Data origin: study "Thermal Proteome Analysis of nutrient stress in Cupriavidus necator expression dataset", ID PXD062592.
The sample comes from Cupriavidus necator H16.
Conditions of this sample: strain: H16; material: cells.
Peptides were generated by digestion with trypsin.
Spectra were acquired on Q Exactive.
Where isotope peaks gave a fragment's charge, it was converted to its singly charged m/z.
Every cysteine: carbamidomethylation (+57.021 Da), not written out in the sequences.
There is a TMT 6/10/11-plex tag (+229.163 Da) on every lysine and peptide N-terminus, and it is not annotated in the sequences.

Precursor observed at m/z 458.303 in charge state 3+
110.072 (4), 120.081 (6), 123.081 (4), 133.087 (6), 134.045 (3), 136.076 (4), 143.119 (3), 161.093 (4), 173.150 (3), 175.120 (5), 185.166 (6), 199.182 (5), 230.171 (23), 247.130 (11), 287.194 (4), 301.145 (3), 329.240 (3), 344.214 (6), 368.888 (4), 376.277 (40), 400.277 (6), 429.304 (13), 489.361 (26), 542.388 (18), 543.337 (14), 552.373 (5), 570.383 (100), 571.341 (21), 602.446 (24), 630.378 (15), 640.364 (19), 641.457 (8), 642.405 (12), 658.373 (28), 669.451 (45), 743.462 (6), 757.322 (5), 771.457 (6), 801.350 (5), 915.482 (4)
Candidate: GIGNSILIK (prob. 99%)
Modifications: only the fixed ones
Molecular formula: C57[13C]8H115N13[15N]2O16
Explained intensity: 44%
Bonds covered: 7 of 8
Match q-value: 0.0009
Taxon: Cupriavidus necator
Neutral mass: 1371.887 Da
Residues whose order the peaks leave open: G3-N4
Annotation:
intact tag: 230.17
b1: 287.19
y1: 376.28
b2: 400.28
a3: 429.30
y2: 489.36
b4: 571.34
y3: 602.45
a5: 630.38
b5-H2O: 640.36
b5: 658.37
a6: 743.46
b6: 771.46